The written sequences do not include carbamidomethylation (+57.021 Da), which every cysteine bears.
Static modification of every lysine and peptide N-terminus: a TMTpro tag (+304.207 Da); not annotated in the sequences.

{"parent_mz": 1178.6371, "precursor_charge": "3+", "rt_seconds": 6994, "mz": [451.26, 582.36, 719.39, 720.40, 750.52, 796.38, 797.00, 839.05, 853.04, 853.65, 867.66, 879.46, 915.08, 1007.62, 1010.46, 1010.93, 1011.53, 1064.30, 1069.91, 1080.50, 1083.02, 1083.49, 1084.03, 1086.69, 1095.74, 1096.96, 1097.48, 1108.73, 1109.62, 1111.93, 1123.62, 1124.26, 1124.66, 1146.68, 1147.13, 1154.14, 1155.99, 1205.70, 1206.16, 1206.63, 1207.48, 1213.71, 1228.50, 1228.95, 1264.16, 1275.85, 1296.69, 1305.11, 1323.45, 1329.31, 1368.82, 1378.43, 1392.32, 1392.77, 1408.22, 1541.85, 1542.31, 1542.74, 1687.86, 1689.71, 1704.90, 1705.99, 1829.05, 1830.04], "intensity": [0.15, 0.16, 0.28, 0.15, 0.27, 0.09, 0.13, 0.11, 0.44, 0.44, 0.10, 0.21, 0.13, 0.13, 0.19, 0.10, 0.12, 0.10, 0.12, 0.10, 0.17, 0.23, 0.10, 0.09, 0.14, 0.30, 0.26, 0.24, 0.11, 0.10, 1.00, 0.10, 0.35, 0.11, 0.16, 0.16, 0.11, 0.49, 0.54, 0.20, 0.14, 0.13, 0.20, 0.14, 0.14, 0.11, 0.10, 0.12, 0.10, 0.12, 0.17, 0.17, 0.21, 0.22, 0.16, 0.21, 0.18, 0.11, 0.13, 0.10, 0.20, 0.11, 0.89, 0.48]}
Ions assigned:
| m/z | ion |
|---|---|
| 451.26 | y1 +K |
| 750.52 | y4 +GLE |
| 879.46 | y5 +E |
| 1007.62 | y6 +Q |
| 1108.73 | y7 +T |
| 1368.82 | y9 +FL |
| 1829.05 | y13 |
| 915.08 | y13++ |
| 1205.70 | y19++ |
| 1408.22 | y23++ |
| 719.39 | b4 |
| 1010.46 | b7 +PGH |
| 1123.62 | b8 +I |
| 796.38 | b13++ |
| 1704.90 | b14 +I |
| 853.04 | b14++ |
| 1083.49 | b18++ |
| 1264.16 | b21++ +FLT |
| 1392.32 | b23++ +QE |
| 1541.85 | b26++ +GLE |
| 720.40 | b4 isotope |
| 1109.62 | y7 isotope |
| 1705.99 | b14 isotope |
| 1830.04 | y13 isotope |
Best match: DGIEPGHIPGTVNIPFTDFLTQEGLEK as its M+1 isotope [55%]; DGIEPGHIPGTVN(deam)IPFTDFLTQEGLEK [25%]
A deamidated peptide is hard to tell from a heavier isotope of the unmodified one.
Precursor neutral mass: 3532.889 Da (M+1 peak)

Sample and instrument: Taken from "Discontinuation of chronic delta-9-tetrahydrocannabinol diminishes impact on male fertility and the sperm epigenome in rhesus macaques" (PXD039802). Taxon: Macaca mulatta. Sample conditions: run type: fraction series; material: seminal fluid; mixed conditions: pre-THC, moderate THC, heavy THC and post-discontinuation samples plus pooled reference. Enzymatic digestion was performed using trypsin. Mass spectrometer used: Orbitrap Fusion. Fragments were measured at unit resolution, so match them within 0.5 m/z.